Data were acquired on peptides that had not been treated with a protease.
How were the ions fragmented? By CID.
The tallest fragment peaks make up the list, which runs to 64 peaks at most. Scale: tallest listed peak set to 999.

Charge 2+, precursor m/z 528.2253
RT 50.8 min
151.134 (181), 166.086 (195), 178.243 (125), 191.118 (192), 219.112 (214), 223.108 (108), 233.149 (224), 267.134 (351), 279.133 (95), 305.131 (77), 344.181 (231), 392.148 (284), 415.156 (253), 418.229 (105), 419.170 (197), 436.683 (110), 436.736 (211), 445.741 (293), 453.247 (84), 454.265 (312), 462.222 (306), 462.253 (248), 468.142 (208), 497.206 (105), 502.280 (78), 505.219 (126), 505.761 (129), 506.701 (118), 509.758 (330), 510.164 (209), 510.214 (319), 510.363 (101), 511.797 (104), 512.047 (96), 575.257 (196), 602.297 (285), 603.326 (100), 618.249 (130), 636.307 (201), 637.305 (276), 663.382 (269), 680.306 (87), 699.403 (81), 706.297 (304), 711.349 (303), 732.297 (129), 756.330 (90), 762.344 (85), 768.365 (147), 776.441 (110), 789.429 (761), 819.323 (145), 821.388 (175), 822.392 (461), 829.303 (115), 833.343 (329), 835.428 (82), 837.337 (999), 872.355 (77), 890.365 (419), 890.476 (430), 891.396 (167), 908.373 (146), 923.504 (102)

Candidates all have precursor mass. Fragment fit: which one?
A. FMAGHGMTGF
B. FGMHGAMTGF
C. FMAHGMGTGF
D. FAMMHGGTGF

Answer: D
For the b and y ions, the match counts are 7 for A, 6 for B, 7 for C and 12 for D.

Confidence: 99%
Annotation:
  166.086 y1+ +F
  223.108 y2+ +G
  575.257 y6+
  706.297 y7+ +M
  837.337 y8+ +M
  419.170 y8++
  908.373 y9+ +A
  219.112 b2+ +FA
  618.249 b5+ +MMH
  732.297 b7+ +GG
  833.343 b8+ +T
  890.365 b9+ +G
  819.323 y8-H2O+
  872.355 b9-H2O+
  436.683 b9-H2O++
  191.118 a2+